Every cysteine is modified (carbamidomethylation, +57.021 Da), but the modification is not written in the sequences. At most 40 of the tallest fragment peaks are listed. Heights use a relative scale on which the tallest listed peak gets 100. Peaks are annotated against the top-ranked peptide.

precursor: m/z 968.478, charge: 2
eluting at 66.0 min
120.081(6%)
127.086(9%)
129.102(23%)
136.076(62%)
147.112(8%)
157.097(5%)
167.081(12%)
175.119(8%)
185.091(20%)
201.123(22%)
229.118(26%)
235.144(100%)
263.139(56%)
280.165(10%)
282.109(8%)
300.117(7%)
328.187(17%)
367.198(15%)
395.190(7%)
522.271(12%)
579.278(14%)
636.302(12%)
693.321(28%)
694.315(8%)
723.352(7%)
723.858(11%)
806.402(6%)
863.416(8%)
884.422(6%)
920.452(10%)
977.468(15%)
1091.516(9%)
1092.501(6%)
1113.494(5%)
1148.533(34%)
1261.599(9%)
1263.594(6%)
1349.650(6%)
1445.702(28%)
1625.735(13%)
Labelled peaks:
129.102 y1-H2O
136.076 immonium Y
147.112 y1
157.097 int(PS-CO)
167.081 int(PS-H2O)
185.091 int(PS)
201.123 int(SI)
229.118 int(LD)
235.144 a2
263.139 b2
282.109 int(DPS-H2O)
300.117 int(DPS)
328.187 int(VLD)
367.198 y3
579.278 y5
636.302 y6
693.321 y7
723.352 y16^2+
723.858 y16^2+ M+1
806.402 y8
863.416 y9
920.452 y10
977.468 y11
1091.516 y12
1148.533 y13
1261.599 y14
1445.702 y16
Proposed sequence: YVLDPSIGNGGGLGGPDGYK - almost certain
Theoretical neutral mass: 1934.9374 Da | Share of listed intensity explained: 85% | Backbone bonds with an ion: 14 of 19 | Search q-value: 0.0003 | Protein: Uncharacterized protein (PHATRDRAFT_44924, B7FW47) | Taxon: Phaeodactylum tricornutum

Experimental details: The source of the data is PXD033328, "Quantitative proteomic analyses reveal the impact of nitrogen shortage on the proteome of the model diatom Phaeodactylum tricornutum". Material from Phaeodactylum tricornutum was analysed. The sample: strain: Pt1 CCMP2561; material: cells; time: 7 days. Protease: trypsin. Instrument: Q Exactive HF (fragmentation by HCD).